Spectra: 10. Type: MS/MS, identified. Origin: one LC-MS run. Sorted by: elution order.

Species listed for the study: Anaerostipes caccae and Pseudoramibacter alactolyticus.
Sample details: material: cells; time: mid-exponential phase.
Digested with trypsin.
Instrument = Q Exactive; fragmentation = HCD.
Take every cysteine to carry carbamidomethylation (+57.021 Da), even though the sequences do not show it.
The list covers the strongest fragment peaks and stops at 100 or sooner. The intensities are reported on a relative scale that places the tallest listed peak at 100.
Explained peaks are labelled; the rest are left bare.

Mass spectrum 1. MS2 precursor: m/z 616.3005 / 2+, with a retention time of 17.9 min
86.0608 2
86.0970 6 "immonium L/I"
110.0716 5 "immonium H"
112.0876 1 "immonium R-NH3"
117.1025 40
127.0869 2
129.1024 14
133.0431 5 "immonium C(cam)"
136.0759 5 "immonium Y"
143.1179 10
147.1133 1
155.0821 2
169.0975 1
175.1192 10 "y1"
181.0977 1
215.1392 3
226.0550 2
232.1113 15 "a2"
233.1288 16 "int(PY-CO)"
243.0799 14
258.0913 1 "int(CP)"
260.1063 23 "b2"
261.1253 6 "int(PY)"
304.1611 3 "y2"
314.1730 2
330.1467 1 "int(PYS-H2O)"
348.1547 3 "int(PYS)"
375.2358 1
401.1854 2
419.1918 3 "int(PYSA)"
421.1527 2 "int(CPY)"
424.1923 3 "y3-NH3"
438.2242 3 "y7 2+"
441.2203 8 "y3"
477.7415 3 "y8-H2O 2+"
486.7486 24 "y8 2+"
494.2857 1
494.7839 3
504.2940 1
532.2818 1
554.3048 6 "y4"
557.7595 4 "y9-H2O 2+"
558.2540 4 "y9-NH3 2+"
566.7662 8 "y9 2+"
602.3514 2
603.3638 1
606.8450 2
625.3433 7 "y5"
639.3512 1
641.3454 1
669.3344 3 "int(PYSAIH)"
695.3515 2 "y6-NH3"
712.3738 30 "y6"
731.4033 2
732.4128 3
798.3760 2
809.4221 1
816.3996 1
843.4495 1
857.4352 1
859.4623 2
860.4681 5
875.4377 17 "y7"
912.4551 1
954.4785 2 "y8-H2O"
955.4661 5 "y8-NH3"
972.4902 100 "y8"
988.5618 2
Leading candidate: VCPYSAIHER, firm, 99%
Explained intensity: 72%
Protein's organism: Anaerostipes caccae
Residues whose order the peaks leave open: none

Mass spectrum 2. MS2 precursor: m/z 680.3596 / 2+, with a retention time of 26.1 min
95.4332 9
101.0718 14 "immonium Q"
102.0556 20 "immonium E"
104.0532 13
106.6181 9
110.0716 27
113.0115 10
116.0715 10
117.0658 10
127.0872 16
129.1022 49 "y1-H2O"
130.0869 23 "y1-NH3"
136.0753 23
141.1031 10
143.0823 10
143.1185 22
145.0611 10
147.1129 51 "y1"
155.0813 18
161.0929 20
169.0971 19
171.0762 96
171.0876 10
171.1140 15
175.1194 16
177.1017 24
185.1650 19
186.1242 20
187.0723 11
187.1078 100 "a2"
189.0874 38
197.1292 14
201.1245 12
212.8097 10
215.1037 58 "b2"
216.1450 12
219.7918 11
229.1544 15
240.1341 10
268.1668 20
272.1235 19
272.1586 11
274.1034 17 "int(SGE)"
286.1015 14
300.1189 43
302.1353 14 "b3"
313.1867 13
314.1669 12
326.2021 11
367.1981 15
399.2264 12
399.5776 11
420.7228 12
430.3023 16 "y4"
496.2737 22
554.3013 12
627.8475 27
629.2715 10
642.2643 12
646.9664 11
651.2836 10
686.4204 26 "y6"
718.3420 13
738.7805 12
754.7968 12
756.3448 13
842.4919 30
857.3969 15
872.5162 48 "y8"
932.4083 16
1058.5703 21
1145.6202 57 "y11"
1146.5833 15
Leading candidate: DVSGESVQQGLLK, firm, 99%
Explained intensity: 33%
Protein's organism: Anaerostipes caccae
Residues whose order the peaks leave open: D1-V2, G4-E5, S6-V7, G10-L12

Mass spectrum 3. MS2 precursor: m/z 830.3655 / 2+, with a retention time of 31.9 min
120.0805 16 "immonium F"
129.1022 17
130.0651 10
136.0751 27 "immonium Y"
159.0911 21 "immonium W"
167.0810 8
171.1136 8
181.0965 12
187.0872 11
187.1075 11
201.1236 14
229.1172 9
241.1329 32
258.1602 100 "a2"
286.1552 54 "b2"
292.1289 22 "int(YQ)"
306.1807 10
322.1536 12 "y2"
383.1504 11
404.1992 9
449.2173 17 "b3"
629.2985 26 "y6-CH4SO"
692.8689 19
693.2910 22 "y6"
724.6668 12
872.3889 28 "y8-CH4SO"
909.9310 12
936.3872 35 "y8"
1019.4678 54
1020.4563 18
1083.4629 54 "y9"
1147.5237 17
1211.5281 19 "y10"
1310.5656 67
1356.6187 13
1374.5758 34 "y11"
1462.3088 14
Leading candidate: WVYQFNEGNAEM[Oxidation]R, firm, 99%
Explained intensity: 55%
Protein's organism: Anaerostipes caccae
Residues whose order the peaks leave open: W1-V2, N6-E7, G8-E11, M12-R13

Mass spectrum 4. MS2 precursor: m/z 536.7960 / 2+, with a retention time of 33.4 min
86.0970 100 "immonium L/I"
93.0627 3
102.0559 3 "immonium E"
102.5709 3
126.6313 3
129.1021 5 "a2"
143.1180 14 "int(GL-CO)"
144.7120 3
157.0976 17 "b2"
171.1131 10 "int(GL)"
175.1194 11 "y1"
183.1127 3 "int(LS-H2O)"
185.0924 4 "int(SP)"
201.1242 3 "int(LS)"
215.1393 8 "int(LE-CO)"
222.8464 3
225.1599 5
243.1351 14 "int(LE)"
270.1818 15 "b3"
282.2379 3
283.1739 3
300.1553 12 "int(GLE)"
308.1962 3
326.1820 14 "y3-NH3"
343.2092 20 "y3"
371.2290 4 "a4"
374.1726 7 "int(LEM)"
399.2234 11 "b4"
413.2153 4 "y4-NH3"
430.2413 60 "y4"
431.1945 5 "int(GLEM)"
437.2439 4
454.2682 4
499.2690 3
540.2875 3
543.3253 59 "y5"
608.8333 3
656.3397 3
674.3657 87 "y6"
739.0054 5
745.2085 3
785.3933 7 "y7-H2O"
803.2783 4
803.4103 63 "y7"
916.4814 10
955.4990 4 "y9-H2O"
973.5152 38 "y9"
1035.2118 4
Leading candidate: VGLEMLSPAR, firm, 99%
Explained intensity: 89%
Protein's organism: Anaerostipes caccae
Residues whose order the peaks leave open: P8-A9

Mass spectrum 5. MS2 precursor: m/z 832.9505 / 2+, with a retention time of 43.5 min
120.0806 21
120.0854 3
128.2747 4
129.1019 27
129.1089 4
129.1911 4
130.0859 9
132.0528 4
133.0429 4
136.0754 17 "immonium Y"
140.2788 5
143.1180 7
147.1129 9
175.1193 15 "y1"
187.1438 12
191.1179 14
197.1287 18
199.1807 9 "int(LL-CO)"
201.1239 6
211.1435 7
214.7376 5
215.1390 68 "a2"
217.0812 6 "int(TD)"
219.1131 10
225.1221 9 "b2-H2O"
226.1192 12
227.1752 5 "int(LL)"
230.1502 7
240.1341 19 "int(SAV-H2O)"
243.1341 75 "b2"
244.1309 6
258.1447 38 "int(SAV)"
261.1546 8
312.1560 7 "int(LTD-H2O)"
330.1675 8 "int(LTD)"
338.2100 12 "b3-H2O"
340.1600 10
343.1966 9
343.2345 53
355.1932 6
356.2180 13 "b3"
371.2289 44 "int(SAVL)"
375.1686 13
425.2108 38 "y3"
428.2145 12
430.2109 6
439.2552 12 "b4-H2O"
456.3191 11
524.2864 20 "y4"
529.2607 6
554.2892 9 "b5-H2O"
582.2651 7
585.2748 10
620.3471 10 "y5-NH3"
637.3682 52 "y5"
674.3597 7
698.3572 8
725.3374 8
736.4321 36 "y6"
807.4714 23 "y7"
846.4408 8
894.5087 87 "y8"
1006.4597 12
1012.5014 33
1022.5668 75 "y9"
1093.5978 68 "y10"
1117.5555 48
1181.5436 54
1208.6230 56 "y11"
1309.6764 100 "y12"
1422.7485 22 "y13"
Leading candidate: ELLTDAQSAVLVSYR, firm, 99%
Explained intensity: 65%
Protein's organism: Anaerostipes caccae
Residues whose order the peaks leave open: E1-L2, S13-Y14

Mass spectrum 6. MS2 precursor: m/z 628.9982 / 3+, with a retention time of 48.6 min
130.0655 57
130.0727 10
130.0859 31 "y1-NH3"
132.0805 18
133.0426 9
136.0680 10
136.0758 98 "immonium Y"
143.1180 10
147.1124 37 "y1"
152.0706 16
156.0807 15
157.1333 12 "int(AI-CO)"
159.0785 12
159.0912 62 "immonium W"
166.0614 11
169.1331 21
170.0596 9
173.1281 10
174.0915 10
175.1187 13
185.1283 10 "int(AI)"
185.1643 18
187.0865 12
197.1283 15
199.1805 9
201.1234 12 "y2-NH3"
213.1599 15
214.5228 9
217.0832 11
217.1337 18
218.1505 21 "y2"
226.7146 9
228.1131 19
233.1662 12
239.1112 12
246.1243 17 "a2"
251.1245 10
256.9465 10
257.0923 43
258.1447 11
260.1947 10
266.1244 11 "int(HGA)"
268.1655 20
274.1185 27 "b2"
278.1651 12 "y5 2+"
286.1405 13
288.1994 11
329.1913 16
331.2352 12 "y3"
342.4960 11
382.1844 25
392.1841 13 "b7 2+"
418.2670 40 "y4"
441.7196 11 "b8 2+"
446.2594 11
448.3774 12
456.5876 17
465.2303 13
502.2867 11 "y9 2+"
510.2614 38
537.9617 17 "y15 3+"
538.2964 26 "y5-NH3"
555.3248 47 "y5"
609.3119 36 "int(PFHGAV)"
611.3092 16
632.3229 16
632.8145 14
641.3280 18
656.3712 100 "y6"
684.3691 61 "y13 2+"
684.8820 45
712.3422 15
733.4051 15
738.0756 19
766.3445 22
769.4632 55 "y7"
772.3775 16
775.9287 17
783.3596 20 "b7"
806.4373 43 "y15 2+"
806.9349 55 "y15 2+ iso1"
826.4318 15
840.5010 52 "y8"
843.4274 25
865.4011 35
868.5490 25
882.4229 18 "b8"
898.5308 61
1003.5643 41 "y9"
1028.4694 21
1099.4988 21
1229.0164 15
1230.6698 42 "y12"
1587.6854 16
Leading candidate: WSPFHGAVYAITHSIAK, firm, 99%
Explained intensity: 49%
Protein's organism: Anaerostipes caccae
Residues whose order the peaks leave open: W1-S2, P3-F4, G6-A7

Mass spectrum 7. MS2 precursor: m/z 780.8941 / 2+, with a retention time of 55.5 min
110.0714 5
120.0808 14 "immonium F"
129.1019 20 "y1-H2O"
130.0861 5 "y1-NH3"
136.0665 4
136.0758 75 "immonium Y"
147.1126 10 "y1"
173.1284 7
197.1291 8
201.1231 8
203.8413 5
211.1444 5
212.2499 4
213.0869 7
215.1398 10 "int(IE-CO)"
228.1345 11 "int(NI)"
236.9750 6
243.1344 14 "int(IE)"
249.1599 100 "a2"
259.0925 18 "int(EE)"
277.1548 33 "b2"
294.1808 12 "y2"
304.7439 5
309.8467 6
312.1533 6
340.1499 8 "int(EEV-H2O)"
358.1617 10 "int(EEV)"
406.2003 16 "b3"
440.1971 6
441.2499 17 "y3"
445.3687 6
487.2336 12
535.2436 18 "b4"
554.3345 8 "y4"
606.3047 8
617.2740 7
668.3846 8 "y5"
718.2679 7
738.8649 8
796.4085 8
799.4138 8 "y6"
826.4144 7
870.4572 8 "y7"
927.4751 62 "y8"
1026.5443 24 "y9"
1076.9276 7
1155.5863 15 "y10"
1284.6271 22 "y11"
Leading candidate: YIEEVGAMNIFFK, firm, 99%
Explained intensity: 78%
Protein's organism: Anaerostipes caccae
Residues whose order the peaks leave open: Y1-I2

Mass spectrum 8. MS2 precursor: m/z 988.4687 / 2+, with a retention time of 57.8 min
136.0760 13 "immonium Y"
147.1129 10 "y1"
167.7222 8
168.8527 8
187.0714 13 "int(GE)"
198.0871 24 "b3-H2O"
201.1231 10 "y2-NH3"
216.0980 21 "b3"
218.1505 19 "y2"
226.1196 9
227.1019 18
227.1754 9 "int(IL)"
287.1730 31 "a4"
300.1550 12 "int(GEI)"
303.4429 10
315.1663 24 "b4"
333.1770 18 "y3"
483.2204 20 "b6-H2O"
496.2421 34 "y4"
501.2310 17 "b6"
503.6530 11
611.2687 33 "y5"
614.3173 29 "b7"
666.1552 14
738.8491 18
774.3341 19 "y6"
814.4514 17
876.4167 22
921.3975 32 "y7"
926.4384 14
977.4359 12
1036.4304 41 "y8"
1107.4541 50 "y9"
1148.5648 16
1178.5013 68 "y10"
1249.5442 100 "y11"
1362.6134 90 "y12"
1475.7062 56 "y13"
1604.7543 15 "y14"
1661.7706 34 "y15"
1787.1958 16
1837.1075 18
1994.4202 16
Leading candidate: ASGVGEILAAADFYDYDAK, firm, 99%
Explained intensity: 79%
Protein's organism: Anaerostipes caccae
Residues whose order the peaks leave open: A1-G3

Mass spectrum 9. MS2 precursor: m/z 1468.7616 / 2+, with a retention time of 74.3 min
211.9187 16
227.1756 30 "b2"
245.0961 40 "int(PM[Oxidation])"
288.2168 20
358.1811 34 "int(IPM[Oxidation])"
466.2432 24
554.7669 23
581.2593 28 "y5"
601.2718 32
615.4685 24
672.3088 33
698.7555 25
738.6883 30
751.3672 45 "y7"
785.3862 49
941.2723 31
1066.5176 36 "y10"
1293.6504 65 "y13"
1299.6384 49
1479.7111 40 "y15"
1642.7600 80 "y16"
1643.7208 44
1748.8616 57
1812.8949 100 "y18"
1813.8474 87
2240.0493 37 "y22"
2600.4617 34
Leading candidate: ILIPM[Oxidation]INEAIGIYADGVASVEGIDTAM[Oxidation]K, good, 90%
Explained intensity: 48%
Protein's organism: Anaerostipes caccae
Residues whose order the peaks leave open: I3-I6, N7-I10, G11-I12, A14-D15, G16-A18, S19-E21, G22-I23, D24-K28

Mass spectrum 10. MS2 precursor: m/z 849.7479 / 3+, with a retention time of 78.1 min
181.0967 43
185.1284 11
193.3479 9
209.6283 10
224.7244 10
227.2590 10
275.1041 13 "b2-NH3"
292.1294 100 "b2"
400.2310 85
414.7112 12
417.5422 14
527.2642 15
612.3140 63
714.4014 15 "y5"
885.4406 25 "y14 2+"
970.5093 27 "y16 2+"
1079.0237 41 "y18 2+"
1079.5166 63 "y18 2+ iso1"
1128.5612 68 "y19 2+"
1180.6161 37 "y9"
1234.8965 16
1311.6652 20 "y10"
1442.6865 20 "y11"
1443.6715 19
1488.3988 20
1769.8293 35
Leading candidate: YQVGCGIVDIMMHTLDRYFTK, good, 90%
Explained intensity: 54%
Protein's organism: Anaerostipes caccae
Residues whose order the peaks leave open: Y1-Q2, G4-C5, G6-I7, V8-I10, H13-D16, R17-K21